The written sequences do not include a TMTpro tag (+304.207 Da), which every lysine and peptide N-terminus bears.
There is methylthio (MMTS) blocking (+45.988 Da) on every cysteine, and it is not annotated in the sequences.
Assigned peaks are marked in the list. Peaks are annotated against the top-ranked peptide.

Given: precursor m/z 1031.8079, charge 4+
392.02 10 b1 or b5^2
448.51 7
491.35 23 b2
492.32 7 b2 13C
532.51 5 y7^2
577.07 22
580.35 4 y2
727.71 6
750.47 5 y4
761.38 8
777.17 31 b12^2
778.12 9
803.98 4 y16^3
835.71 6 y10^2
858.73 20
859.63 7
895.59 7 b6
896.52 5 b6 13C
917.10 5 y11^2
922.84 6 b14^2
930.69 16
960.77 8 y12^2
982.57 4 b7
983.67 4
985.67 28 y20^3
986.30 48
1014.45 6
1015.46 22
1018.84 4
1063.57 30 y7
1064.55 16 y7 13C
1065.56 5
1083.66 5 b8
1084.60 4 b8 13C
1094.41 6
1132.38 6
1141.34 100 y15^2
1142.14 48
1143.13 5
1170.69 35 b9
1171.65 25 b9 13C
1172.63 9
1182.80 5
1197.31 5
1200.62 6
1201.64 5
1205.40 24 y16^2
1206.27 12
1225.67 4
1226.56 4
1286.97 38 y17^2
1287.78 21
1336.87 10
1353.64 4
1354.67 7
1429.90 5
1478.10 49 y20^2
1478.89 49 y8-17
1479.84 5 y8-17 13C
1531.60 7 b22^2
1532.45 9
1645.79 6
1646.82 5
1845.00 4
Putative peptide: SVPPPISTSPWVYQPTYSYSSKPTDGLEK
Posterior probability: 99%
Other contenders: none
Modified residues: only the fixed ones
Theoretical neutral mass: 4123.1975 Da
Matched intensity: 60%
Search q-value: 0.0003
Precursor neutral mass: 4123.202 Da

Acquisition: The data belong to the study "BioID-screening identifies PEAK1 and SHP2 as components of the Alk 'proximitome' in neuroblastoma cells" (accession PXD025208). Taxon: Homo sapiens. Protease for the digest: trypsin. Spectra were acquired by CID fragmentation; the instrument was Orbitrap Fusion Lumos. Fragments were measured at unit resolution, so match them within 0.5 m/z.